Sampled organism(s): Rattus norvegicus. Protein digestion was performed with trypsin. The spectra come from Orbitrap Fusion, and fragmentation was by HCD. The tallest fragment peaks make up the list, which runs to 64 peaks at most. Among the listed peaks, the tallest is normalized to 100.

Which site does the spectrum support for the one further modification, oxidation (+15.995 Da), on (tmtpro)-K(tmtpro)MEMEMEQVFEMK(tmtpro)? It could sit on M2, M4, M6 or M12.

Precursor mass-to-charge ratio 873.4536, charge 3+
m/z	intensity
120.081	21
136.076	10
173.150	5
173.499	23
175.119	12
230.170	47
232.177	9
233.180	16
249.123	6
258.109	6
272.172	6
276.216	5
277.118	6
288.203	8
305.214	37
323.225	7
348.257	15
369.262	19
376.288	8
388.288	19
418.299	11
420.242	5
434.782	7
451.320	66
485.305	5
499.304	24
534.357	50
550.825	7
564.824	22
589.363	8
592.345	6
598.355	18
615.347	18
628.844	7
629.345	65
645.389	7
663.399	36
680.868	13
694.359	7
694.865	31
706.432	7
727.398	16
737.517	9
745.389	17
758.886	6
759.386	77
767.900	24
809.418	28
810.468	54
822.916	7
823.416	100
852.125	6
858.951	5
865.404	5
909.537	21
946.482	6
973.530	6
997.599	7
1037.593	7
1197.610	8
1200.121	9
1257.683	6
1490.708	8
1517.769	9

Judged by b6++ at 694.865, b7++ at 759.386 and b8++ at 823.416, the fit is to M12 and not to M6. On the basis of b5++ at 629.345, b7++ at 759.386 and b8++ at 823.416, the site that fits is M12, not M4. When tested against b5++ at 629.345, b7++ at 759.386 and b8++ at 823.416, the placement at M12 holds and the placement at M2 does not. The site turns out to be M12: (tmtpro)-K(tmtpro)MEMEMEQVFEM(ox)K(tmtpro).

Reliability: 99%
Peak assignments: 451.320 -> y1 +K(tmtpro), 598.355 -> y2 +M(ox), 727.398 -> y3 +E, 973.530 -> y5 +VF, 1490.708 -> y9, 737.517 -> b1 +(tmtpro)-K(tmtpro), 369.262 -> b1++, 434.782 -> b2++ +M, 997.599 -> b3 +E, 499.304 -> b3++, 564.824 -> b4++ +M, 1257.683 -> b5 +E, 629.345 -> b5++, 694.865 -> b6++ +M, 1517.769 -> b7 +E, 759.386 -> b7++, 823.416 -> b8++ +Q, 946.482 -> b10++ +VF, 534.357 -> y2-CH4SO, 663.399 -> y3-CH4SO, 810.468 -> y4-CH4SO, 909.537 -> y5-CH4SO, 1037.593 -> y6-CH4SO, 852.125 -> prec-CH4SO+++, 249.123 -> FE-CO internal, 258.109 -> EQ internal, 277.118 -> FE internal, 120.081 -> immonium F, 305.214 -> intact tag